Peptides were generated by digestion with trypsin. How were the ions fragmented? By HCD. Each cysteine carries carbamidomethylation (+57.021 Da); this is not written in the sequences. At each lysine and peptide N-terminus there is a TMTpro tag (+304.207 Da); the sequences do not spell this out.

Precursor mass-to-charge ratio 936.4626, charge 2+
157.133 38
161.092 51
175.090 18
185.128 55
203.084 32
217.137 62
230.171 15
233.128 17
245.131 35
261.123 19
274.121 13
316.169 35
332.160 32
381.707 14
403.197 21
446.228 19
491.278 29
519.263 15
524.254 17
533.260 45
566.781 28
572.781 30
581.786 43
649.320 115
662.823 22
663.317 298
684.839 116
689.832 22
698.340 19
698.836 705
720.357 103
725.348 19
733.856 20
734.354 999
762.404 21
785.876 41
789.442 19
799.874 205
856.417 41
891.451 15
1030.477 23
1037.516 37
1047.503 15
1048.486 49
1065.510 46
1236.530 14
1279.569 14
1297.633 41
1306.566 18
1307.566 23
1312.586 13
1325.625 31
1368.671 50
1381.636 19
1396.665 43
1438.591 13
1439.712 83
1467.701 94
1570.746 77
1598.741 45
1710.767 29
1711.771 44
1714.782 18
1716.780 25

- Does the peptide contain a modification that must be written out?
  Nope.

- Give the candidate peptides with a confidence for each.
  ADRDESSPYAAMLAA, 99%

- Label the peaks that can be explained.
  161.09 [y2], 1381.64 [y13], 491.28 [b2], 762.40 [b4], 891.45 [b5], 1065.51 [b7], 533.26 [b7^2+], 581.79 [b8^2+], 1325.63 [b9], 663.32 [b9^2+], 1396.67 [b10], 698.84 [b10^2+], 1467.70 [b11], 734.35 [b11^2+], 1598.74 [b12], 799.87 [b12^2+], 856.42 [b13^2+], 1047.50 [b7-18], 1048.49 [b7-17], 524.25 [b7-18^2+], 572.78 [b8-18^2+], 689.83 [b10-18^2+], 725.35 [b11-18^2+], 1037.52 [a7], 1297.63 [a9], 1368.67 [a10], 1439.71 [a11], 1570.75 [a12], 157.13 [int(LA-28)], 175.09 [int(AM-28)], 185.13 [int(LA)], 203.08 [int(AM)], 217.14 [int(ML-28)], 233.13 [int(PY-28)], 245.13 [int(ML)], 261.12 [int(PY)], 274.12 [int(AAM)], 316.17 [int(AML)], 332.16 [int(PYA)], 403.20 [int(PYAA)]

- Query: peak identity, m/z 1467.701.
  The m/z 1467.701 peak is b11, meaning the first 11 residues (ADRDESSPYAA), charge 1+.